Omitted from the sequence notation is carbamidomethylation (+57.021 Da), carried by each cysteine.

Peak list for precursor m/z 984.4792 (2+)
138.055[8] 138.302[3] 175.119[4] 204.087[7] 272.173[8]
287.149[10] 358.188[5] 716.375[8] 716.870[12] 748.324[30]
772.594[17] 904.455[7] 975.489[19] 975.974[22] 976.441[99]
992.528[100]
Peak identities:
  175.119 y1 +R
  272.173 y2 +P
  992.528 y9
  748.324 b6
  976.441 b8 +ID
  287.149 b2-NH3
  358.188 b3-NH3
  975.489 parent-H2O++
  975.974 parent-NH3++
Candidate peptides:
1) FRAEEDIDPNSVHSVPR - 0.90
Modified residues: none; Chemical formula: C84H130N26O29; Theoretical neutral mass: 1966.9497 Da; Share of listed intensity explained: 83%; Bond coverage: 4 of 16; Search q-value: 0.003; From protein: Fibulin-2 (Fbln2, P37889); Location: 405-421; Precursor neutral mass: 1966.944 Da

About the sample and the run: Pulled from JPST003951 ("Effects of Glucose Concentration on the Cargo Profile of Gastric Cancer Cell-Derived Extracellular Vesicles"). The sample is from Mus musculus. Sample details: strain: GAN-KP gastric cancer cells; material: extracellular vesicles from conditioned medium. Protease for the digest: trypsin. The mass spectrometer used for acquisition was Q Exactive.